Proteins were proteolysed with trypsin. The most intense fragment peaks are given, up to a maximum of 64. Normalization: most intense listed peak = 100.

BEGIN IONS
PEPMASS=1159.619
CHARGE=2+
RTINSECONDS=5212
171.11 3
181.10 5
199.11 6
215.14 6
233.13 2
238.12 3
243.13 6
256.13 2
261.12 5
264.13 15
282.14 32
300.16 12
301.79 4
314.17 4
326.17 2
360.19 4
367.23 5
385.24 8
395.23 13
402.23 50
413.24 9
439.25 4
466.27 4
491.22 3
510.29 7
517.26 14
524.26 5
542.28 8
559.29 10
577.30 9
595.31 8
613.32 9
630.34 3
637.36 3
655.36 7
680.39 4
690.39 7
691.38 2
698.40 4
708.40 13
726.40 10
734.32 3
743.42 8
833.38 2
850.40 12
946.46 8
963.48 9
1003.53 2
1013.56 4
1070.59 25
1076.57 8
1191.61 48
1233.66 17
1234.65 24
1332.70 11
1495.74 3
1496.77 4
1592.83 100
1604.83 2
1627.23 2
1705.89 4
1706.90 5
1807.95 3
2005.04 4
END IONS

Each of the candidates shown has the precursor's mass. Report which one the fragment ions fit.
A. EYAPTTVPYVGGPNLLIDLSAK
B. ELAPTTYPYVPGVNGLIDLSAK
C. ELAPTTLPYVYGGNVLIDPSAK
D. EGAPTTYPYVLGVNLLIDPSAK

C. b and y ions with a match: 1 for A, 5 for B, 15 for C and 4 for D.

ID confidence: 99%
Ions assigned: y15 at 1592.83 | y4 at 402.23 | int. PTT-H2O at 282.14 | y11 at 1070.59 | y12 at 1233.66 | y5 at 517.26 | b7-H2O at 708.40 | int. PTT at 300.16 | y13 at 1332.70 | b7 at 726.40 | b6 at 613.32 | int. PTTL at 413.24 | b6-H2O at 595.31 | y7 at 743.42 | int. PTTLP at 510.29 | a2 at 215.14 | b2 at 243.13 | int. PT at 199.11 | y16 M+1 at 1706.90 | int. PY at 261.12 | int. PT-H2O at 181.10 | a7 at 698.40 | y16 at 1705.89 | int. PYV at 360.19 | y10 at 1013.56 | y19 at 2005.04 | b3 at 314.17 | int. LIDP at 439.25 | y6 at 630.34 | int. PT-CO at 171.11 | int. PSA-H2O at 238.12 | int. PY-CO at 233.13 | int. IDP at 326.17 | int. PSA at 256.13